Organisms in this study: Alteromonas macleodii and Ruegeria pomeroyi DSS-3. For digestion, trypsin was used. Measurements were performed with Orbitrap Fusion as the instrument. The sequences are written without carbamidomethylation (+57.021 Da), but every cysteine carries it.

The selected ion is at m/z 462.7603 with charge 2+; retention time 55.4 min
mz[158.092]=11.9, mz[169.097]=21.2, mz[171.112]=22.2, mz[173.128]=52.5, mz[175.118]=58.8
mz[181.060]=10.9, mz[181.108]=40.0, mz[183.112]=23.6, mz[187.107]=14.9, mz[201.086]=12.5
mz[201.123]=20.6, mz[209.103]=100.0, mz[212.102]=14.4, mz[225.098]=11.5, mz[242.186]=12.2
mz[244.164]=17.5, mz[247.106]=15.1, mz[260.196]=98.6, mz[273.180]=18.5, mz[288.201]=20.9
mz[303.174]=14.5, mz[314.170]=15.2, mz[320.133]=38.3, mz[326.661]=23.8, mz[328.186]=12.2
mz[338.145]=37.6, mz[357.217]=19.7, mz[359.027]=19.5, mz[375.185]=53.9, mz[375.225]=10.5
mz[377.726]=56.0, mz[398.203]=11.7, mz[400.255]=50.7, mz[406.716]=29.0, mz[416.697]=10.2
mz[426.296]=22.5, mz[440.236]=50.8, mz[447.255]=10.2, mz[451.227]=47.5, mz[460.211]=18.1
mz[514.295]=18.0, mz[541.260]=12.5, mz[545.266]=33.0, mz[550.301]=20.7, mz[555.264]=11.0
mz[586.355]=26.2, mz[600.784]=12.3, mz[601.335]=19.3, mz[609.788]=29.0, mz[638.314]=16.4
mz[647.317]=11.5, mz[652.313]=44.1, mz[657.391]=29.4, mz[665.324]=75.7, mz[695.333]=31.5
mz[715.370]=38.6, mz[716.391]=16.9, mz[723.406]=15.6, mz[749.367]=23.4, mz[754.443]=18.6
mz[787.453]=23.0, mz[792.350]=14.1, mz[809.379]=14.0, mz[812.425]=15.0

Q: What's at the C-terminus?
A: K, lysine.

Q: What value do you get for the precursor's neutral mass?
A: The expression (m/z − 1.00728) × 2 evaluates to 923.506 Da.

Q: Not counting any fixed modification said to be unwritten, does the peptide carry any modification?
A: Nope.

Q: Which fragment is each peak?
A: 260.196 y2, 375.225 y3, 787.453 y7, 209.103 b2, 338.145 b3, 451.227 b4, 550.301 b5, 665.324 b6, 242.186 y2-18, 320.133 b3-18, 647.317 b6-18, 181.108 a2, 314.170 internal-AEL, 328.186 internal-LVD

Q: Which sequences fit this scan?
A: {"HAELVDLK": "99%"}

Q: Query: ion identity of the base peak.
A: You are looking at b2 at m/z 209.103, which corresponds to the first 2 residues (HA), charge 1+.

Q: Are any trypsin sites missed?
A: No site was missed.